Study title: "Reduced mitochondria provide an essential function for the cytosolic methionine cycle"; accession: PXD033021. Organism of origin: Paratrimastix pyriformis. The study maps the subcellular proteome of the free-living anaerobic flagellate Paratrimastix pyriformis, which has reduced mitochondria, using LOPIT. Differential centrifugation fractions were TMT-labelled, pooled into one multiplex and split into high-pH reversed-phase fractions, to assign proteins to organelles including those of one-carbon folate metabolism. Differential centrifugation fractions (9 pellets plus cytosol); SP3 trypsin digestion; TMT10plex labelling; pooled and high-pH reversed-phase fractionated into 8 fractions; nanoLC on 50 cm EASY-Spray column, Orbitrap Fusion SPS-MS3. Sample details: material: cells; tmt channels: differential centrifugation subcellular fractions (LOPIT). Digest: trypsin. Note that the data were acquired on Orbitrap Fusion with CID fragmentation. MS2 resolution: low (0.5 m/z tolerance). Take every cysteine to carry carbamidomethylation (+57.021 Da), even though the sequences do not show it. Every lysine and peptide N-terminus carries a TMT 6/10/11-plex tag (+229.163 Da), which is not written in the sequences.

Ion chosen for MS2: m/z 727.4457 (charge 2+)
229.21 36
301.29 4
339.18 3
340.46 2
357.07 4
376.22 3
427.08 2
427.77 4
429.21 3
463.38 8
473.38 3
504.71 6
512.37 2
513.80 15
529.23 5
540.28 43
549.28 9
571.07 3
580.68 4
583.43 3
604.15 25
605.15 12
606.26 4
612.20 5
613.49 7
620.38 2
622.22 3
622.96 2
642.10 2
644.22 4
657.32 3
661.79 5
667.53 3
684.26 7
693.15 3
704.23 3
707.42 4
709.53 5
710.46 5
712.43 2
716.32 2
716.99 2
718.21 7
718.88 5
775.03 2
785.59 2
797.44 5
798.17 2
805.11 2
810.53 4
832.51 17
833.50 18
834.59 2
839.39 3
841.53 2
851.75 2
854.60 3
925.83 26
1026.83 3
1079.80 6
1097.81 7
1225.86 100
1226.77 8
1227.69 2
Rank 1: LEVLLGATAQPL 99%
PTMs: only the fixed ones | Explained intensity: 42% | Source protein: Phosphorylated CTD-interacting factor 1 (PAPYR_10961, A0ABQ8U7Q3) | Species: Paratrimastix pyriformis | Termini: one end was not made by the enzyme | Stretches of unproven order: L1-L5, P11-L12
Marked peaks:
m/z 1225.86: b10
m/z 229.21: y2
m/z 925.83: b7
m/z 1226.77: b10 M+1
m/z 1097.81: b9
m/z 1079.80: b9-H2O
m/z 797.44: b5
m/z 529.23: y5
m/z 657.32: y7
m/z 339.18: y3-H2O
m/z 1026.83: b8
m/z 854.60: b6
m/z 583.43: y6-NH3
m/z 512.37: y5-NH3